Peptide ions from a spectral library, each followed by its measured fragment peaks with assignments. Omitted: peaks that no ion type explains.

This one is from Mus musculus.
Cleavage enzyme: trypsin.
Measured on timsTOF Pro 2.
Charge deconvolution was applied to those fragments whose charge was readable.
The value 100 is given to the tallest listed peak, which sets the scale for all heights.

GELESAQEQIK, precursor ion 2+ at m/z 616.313
300.152(6) (b3)
388.255(7) (y3)
401.201(3) (a4)
411.186(7) (b4-H2O)
429.197(9) (b4)
488.237(5) (a5)
516.227(8) (b5)
517.296(13) (y4)
569.257(6) (b6-H2O)
587.266(7) (b6)
628.323(4) (y5-NH3)
645.354(30) (y5)
715.325(3) (b7)
716.390(36) (y6)
803.424(100) (y7)
914.451(18) (y8-H2O)
932.468(78) (y8)
1045.552(41) (y9)
1067.501(3) (b10-H2O)
1085.520(6) (b10)
Probability: 99%